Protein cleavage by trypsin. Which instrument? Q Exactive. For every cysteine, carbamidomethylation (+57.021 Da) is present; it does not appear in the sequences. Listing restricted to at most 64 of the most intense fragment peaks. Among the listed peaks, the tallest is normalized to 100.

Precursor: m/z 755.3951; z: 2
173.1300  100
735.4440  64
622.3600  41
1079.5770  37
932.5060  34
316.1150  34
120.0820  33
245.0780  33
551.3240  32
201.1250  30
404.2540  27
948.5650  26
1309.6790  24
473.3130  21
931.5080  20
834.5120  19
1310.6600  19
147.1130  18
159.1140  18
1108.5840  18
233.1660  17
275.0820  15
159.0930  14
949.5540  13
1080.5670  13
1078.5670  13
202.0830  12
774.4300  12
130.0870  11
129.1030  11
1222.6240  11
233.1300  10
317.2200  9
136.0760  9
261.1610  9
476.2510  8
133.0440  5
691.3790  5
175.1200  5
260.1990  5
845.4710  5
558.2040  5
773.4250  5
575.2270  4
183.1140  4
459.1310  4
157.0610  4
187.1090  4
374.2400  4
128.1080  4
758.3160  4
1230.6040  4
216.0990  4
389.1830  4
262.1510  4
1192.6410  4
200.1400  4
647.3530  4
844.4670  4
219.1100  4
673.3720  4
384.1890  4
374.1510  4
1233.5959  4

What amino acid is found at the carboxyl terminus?
K, that is, lysine.

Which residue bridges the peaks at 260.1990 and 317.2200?
Observed difference: 57.0210. Matching residue: glycine (G). Residue mass: 57.0215.

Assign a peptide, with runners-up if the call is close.
1) SISNCNVLAFSGIK - secure

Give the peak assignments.
imm. F 120.0820; y1-H2O 129.1030; y1-NH3 130.0870; imm. C(cam) 133.0440; y1 147.1130; a2 173.1300; b2-H2O 183.1140; b2 201.1250; int(SN) 202.0830; y2 260.1990; int(NC) 275.0820; y3 317.2200; int(CNV) 374.1510; b4-H2O 384.1890; y4 404.2540; y5 551.3240; y6 622.3600; y7 735.4440; b7-NH3 758.3160; y8 834.5120; y9 948.5650; y10 1108.5840; y11 1222.6240; y12 1309.6790

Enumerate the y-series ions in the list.
y1, y2, y3, y4, y5, y6, y7, y8, y9, y10, y11 and y12.